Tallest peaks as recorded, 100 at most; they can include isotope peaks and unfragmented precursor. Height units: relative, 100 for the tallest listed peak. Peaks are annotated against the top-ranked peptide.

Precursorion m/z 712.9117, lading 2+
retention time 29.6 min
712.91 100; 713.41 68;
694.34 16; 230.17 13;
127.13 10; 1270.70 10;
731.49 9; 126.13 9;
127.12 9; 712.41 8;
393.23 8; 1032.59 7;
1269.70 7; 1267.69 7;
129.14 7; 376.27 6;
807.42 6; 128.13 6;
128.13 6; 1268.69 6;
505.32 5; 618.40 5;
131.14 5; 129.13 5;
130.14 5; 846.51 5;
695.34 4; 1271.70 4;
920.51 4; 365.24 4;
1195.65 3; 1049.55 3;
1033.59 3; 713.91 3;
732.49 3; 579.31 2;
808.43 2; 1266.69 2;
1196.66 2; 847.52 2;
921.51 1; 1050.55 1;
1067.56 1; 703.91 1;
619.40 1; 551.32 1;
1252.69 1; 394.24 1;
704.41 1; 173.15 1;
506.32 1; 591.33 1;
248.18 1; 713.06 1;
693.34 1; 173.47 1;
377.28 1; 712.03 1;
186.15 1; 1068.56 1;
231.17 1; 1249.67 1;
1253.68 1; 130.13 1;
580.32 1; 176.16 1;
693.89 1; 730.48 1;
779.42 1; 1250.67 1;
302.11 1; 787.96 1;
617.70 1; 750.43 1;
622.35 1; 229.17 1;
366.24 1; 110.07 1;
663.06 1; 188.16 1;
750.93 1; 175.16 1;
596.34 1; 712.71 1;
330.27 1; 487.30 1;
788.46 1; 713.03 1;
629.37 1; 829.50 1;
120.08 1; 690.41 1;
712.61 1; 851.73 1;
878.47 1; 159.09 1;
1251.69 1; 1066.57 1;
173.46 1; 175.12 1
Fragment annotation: 376.27 (y1+); 505.32 (y2+); 618.40 (y3+); 731.49 (y4+); 846.51 (y5+); 1032.59 (y6+); 393.23 (b1+); 579.31 (b2+); 694.34 (b3+); 807.42 (b4+); 920.51 (b5+); 1049.55 (b6+); 487.30 (y2-H2O+); 365.24 (a1+); 551.32 (a2+); 779.42 (a4+); 703.91 (p-H2O++); 712.91 (p++); 302.11 (int WD); 159.09 (immonium W); 230.17 (cleaved tag); 126.13 (reporter ion); 127.12 (reporter ion); 127.13 (reporter ion); 128.13 (reporter ion); 128.13 (reporter ion); 129.13 (reporter ion); 129.14 (reporter ion); 130.13 (reporter ion); 130.14 (reporter ion); 131.14 (reporter ion); 231.17 (cleaved tag 13C); 366.24 (a1+ 13C); 377.28 (y1+ 13C); 394.24 (b1+ 13C); 506.32 (y2+ 13C); 580.32 (b2+ 13C); 619.40 (y3+ 13C); 695.34 (b3+ 13C); 704.41 (p-H2O++ 13C); 713.41 (p++ 13C); 713.91 (p++ 13C2); 732.49 (y4+ 13C); 808.43 (b4+ 13C); 847.52 (y5+ 13C); 921.51 (b5+ 13C); 1033.59 (y6+ 13C); 1050.55 (b6+ 13C)
Hits:
1. (tmt)-YWDIIEK(tmt), probability 0.99
Formula: C63[13C]8H107N11[15N]2O17
Calculated monoisotopic mass: 1423.8117 Da
Matched intensity: 84%
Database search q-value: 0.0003
From protein: Acetyl-coenzyme A synthetase (CTHT_0004420, G0RZW2)
Location: 723-729
Precursor neutral mass: 1423.809 Da

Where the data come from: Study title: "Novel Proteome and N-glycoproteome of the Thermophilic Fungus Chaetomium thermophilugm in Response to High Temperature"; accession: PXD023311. The sample is from Thermochaetoides thermophila. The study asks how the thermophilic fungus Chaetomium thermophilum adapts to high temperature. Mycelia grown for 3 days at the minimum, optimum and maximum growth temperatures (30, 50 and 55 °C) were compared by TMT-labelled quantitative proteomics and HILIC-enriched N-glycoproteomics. Recorded for this sample: strain: CGMCC 3.17990; material: mycelium; medium: CCM medium; time: 3 days growth; temperature: 30, 50 and 55 °C mixed in one TMT set; fraction: 4. Proteolysis was carried out with trypsin. These are HCD spectra acquired on Q Exactive Plus.